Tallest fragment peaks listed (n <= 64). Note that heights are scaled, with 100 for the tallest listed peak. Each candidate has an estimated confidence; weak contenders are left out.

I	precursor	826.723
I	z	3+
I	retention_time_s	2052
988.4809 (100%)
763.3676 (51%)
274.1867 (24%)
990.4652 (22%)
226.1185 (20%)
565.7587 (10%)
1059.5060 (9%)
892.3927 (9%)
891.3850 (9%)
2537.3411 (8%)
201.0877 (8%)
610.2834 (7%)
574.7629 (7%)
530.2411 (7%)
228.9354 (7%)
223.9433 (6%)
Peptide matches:
#1 KDFGGEDAAVSAAEAAPQPYNDVR [high, 90%]
PTMs: none; Theoretical neutral mass: 2477.1459 Da; Explained intensity: 93%; Backbone bonds with an ion: 8 of 23; Protein match: Uncharacterized protein (CCNA_02436, A0A0H3CC34); Taxon: Caulobacter vibrioides; Precursor neutral mass: 2477.147 Da; Order not shown by the fragments: K1-A9, S11-A12, E14-A15, P17-Q18, P19-D22, V23-R24
Matched peaks: 201.0877 = int. AE | 226.1185 = b2-H2O | 274.1867 = y2 | 530.2411 = b11-H2O++ | 565.7587 = b12-H2O++ | 574.7629 = b12++ | 610.2834 = b13++ | 763.3676 = y6 | 891.3850 = b9 | 892.3927 = b9 isotope | 988.4809 = y8 | 990.4652 = b10 | 1059.5060 = y9

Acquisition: The sample derives from Caulobacter vibrioides. Sample conditions: strain: NA1000 derivative; material: cells; extract: anti-FLAG co-immunoprecipitation after formaldehyde crosslinking. The sample was digested using trypsin. Spectra were acquired by HCD fragmentation; the instrument was Q Exactive Plus.